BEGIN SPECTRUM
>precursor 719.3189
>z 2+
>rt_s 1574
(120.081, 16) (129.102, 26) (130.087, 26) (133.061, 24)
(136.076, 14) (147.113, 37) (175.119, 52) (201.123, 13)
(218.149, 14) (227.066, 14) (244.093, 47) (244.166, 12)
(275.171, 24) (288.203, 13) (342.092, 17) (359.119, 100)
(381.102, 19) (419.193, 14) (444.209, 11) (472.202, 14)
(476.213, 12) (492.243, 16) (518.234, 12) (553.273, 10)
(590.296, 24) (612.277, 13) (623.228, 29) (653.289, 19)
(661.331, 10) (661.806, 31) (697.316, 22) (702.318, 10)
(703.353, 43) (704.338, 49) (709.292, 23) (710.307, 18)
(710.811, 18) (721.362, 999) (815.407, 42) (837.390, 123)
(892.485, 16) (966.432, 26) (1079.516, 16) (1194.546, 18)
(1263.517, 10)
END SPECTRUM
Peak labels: 147.113 is y1+ | 218.149 is y2+ | 275.171 is y3+ | 590.296 is y6+ | 661.331 is y7+ | 815.407 is y9+ | 966.432 is y10+ | 1079.516 is y11+ | 1194.546 is y12+ | 661.806 is y13++ | 244.093 is b2+ | 359.119 is b3+ | 472.202 is b4+ | 623.228 is b5+ | 129.102 is y1-H2O+ | 130.087 is y1-NH3+ | 201.123 is y2-NH3+ | 476.213 is y5-NH3+ | 653.289 is y13-NH3++ | 227.066 is b2-NH3+ | 342.092 is b3-NH3+ | 444.209 is a4+ | 710.307 is prec-H2O++ | 710.811 is prec-NH3++
ID: DQDLEPGAPSMGAK + a sodium ion in place of a proton (+21.982 Da) (site open) [90%]
Protein match: Bifunctional glutamate/proline--tRNA ligase (EPRS1, P07814)
Species: Homo sapiens

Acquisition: Sample: Homo sapiens. The study asks how meningitis-causing bacteria (NMEC, GBS and SPN) cross the blood-brain barrier, testing whether bacteria-containing vesicles fuse with transferrin receptor vesicles to allow transcytosis in human brain microvascular endothelial cells. Bacteria-containing vesicles were isolated magnetically from infected cells for proteomic analysis. Experimental condition: strain: HBMEC (human brain microvascular endothelial cells). The enzyme used for digestion was trypsin. Instrument: Q Exactive HF (fragmentation by HCD).